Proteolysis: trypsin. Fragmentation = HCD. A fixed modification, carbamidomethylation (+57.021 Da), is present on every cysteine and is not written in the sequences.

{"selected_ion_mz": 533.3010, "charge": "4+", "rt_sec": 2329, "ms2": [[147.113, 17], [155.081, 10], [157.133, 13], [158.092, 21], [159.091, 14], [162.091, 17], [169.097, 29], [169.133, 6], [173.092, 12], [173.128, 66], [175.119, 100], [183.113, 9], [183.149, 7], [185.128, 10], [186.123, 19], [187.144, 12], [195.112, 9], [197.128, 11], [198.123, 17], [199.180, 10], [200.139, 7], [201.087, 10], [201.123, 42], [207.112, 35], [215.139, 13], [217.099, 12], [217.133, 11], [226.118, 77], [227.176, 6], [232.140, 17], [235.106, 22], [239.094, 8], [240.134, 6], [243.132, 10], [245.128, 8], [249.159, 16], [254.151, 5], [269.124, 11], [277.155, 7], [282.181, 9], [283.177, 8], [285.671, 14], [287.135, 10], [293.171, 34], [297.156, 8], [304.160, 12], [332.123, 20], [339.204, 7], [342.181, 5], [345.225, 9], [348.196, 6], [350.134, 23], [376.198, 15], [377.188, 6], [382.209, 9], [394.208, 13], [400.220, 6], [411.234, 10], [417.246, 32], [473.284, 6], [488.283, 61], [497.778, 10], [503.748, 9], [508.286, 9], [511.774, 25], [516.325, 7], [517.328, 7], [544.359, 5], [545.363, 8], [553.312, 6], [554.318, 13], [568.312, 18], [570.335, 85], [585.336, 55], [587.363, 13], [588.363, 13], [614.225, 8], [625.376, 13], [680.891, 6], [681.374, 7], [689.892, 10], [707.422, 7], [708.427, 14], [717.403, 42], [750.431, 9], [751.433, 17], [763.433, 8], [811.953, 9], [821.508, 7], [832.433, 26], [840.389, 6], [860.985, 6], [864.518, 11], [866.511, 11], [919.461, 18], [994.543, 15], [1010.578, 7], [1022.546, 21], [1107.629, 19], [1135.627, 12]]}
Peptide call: GKPQPPFEQVRPALPALER
Match confidence: 0.99
PTMs: none
Chemical formula: C97H156N28O26
Share of listed intensity explained: 31%
Bonds covered: 14 of 18
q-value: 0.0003
Neutral mass: 2129.175 Da
Residues whose order the peaks leave open: G1-K2, Q9-R11, A13-L14
Peak labels: {"y1": 175.119, "y4": 488.283, "y5": 585.336, "y5++": 293.171, "y3": 417.246, "b2-NH3": 169.097, "y1-NH3": 158.092, "b2": 186.123, "y5-NH3": 568.312, "y11++": 625.376, "b4-NH3": 394.208, "y2": 304.160, "y8": 866.511, "y2-NH3": 287.135, "b4": 411.234, "y12++": 689.892, "b5": 508.286, "internal PAL": 282.181, "y14++": 811.953, "b3": 283.177, "y13++": 763.433, "b12++": 681.374, "y3-NH3": 400.220, "y12-H2O++": 680.891, "internal PPF": 342.181}
Probable second peptide in the scan: FSDFPQLGR/2 at m/z 533.77, with y2 232.140, b2 235.106, y3 345.225, b3 350.134, y4 473.284, y5 570.335, y6 717.403, y7 832.433, y8 919.461